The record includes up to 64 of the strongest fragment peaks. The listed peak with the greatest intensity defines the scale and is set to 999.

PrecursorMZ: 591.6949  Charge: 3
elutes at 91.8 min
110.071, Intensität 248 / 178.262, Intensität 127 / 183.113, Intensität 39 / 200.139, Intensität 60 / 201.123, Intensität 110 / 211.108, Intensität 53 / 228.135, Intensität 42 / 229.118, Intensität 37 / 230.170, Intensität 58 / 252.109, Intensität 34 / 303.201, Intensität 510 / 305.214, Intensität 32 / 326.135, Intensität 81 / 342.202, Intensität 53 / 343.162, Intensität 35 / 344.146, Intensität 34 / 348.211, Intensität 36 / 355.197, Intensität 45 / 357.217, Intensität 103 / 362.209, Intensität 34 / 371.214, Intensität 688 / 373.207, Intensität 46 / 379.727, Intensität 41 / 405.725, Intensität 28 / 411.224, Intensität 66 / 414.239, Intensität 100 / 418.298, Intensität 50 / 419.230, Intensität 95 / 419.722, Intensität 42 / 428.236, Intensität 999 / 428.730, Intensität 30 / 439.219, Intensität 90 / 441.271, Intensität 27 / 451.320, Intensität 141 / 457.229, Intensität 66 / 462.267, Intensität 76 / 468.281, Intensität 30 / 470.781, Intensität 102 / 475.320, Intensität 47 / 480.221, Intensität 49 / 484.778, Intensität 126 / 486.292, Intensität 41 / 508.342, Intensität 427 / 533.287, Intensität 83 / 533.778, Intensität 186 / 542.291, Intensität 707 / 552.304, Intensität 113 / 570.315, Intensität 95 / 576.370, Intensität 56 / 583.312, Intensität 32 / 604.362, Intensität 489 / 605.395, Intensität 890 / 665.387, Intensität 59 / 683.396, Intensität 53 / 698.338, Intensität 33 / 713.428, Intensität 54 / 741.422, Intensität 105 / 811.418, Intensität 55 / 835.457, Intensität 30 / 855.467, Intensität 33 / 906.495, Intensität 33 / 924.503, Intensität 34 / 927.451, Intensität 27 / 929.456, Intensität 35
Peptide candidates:
  EVDILISTALIPGK[TMTpro]	99%
Calculated monoisotopic mass: 1772.0620 Da
Intensity explained: 35%
Bonds covered: 8 of 13
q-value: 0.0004
Neutral mass: 1772.063 Da
Order not shown by the fragments: E1-V2, S7-I11
Annotated peaks:
201.123	a2
211.108	b2-H2O
229.118	b2
303.201	y3(2+)
305.214	cleaved tag
326.135	b3-H2O
342.202	internal-DIL
344.146	b3
373.207	internal-ISTA
439.219	b4-H2O
441.271	internal-VDIL
451.320	y1
457.229	b4
508.342	y2
552.304	b5-H2O
570.315	b5
605.395	y3
665.387	b6-H2O
683.396	b6
924.503	b9-H2O

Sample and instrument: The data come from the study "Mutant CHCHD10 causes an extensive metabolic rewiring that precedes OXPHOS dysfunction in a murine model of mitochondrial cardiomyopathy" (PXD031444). Species: Mus musculus. Experimental condition: material: heart. Proteins were digested with trypsin. Measured on Orbitrap Fusion Lumos (HCD).